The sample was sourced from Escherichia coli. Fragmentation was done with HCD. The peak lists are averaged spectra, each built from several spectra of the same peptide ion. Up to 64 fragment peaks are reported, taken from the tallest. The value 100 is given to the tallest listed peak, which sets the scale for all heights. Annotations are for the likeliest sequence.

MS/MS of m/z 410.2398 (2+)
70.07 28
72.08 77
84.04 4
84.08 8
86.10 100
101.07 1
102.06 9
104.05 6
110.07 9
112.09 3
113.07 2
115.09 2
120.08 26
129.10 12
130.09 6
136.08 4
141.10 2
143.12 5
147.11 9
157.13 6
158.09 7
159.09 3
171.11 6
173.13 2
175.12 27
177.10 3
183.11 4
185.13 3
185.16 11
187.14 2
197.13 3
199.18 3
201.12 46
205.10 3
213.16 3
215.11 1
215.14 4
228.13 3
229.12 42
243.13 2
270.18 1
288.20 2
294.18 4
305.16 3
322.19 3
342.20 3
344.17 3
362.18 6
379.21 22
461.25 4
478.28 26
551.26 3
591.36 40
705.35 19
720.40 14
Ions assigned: 175.12 = y1 | 322.19 = y2 | 379.21 = y3 | 478.28 = y4 | 591.36 = y5 | 720.40 = y6 | 229.12 = b2 | 342.20 = b3 | 158.09 = y1-17 | 305.16 = y2-17 | 362.18 = y3-17 | 461.25 = y4-17 | 201.12 = a2 | 177.10 = internal-GF-28 | 185.16 = internal-IV-28 | 205.10 = internal-GF | 213.16 = internal-IV | 215.14 = internal-EI-28 | 243.13 = internal-EI | 270.18 = internal-IVG | 72.08 = imm(V) | 84.04 = imm(E-18) | 86.10 = imm(L/I) | 102.06 = imm(E) | 112.09 = imm(R-17) | 120.08 = imm(F)
Ranking: {"VEIVGFR": 0.99}
Chemical formula: C38H62N10O10
Calculated monoisotopic mass: 818.4650 Da
Explained intensity: 75%
Bonds covered: 6 of 6
From protein: Uncharacterized protein YbjD (ybjD, P75828)
Protein positions: 6-12
Taxon: Escherichia coli
Order not fixed by the main ion series: none